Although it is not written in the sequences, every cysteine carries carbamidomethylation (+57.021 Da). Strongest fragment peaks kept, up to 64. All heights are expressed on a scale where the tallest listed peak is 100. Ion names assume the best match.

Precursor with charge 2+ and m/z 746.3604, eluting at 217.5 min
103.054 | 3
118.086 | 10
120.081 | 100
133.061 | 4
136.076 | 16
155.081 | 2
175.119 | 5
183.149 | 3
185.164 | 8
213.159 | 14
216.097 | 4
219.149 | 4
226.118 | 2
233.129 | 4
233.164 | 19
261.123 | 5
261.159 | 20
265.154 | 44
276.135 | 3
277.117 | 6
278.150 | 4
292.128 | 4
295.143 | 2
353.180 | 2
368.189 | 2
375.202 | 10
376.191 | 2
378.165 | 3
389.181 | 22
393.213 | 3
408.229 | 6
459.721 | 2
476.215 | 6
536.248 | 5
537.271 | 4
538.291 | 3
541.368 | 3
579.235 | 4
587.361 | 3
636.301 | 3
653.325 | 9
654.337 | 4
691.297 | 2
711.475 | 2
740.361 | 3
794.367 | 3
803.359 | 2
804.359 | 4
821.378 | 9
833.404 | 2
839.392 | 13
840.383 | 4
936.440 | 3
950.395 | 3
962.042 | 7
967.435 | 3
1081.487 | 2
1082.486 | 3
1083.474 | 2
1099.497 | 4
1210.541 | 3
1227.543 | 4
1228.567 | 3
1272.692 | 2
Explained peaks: 118.086 (y1+ +V); 265.154 (y2+ +F); 393.213 (y3+ +Q); 653.325 (y5+ +PY); 740.361 (y6+ +S); 261.159 (b2+ +LF); 408.229 (b3+ +F); 537.271 (b4+ +E); 839.392 (b7+ +TNS); 936.440 (b8+ +P); 1099.497 (b9+ +Y); 375.202 (y3-H2O+); 376.191 (y3-NH3+); 636.301 (y5-NH3+); 821.378 (b7-H2O+); 1081.487 (b9-H2O+); 1082.486 (b9-NH3+); 1210.541 (b10-NH3+); 233.164 (a2+); 216.097 (internal-TN); 233.129 (internal-PY-CO); 261.123 (internal-PY); 276.135 (internal-QF); 277.117 (internal-FE); 292.128 (internal-YQ); 295.143 (internal-FF); 378.165 (internal-FET); 389.181 (internal-PYQ); 476.215 (internal-SPYQ); 536.248 (internal-PYQF); 120.081 (immonium F); 136.076 (immonium Y)
Interpretation: LFFETNSPYQFV (prob. 99%)
PTMs: none
Formula: C73H98N14O20
Monoisotopic mass: 1490.7082 Da
Explained intensity: 75%
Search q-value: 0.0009
Observed mass: 1490.706 Da
Termini: one end was not made by the enzyme
Order not fixed by the main ion series: L1-F2, T5-N6

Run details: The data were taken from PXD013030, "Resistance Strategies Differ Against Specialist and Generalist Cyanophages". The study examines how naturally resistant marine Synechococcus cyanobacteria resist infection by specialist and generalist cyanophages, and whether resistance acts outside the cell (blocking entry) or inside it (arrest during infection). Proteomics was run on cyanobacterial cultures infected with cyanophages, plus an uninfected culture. Recorded for this sample: organism: Synechococcus; treatment: cyanophage infection. Peptides were generated by digestion with trypsin. Note that the data were acquired on Q Exactive with HCD fragmentation.